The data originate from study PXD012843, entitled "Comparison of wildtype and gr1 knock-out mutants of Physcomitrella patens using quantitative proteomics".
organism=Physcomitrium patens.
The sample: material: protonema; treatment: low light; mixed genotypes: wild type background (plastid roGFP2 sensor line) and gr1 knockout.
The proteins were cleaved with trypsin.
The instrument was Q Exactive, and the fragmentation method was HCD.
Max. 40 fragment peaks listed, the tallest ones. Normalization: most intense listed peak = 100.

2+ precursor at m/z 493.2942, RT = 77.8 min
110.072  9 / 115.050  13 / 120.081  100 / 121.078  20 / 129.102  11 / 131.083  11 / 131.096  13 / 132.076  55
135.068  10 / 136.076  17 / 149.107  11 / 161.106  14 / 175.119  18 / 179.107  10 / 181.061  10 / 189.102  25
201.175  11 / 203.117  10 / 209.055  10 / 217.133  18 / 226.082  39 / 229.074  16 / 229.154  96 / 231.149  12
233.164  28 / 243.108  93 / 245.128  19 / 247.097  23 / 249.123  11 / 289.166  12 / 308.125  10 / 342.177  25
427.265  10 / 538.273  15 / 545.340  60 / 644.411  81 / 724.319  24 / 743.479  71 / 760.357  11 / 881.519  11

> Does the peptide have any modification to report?
No, none to report.

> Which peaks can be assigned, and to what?
- 175.119: y1 +R
- 545.340: y5
- 644.411: y6 +V
- 743.479: y7 +V
- 243.108: b2 +NQ
- 342.177: b3 +V
- 427.265: y8-H2O^2
- 226.082: b2-NH3

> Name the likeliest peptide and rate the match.
NQVVGIVTR (0.99)

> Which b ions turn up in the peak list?
b2 and b3.

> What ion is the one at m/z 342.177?
At m/z 342.177 the ion is b3, which denotes the first 3 residues (NQV), charge 1+.

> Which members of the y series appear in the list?
y1, y5, y6 and y7.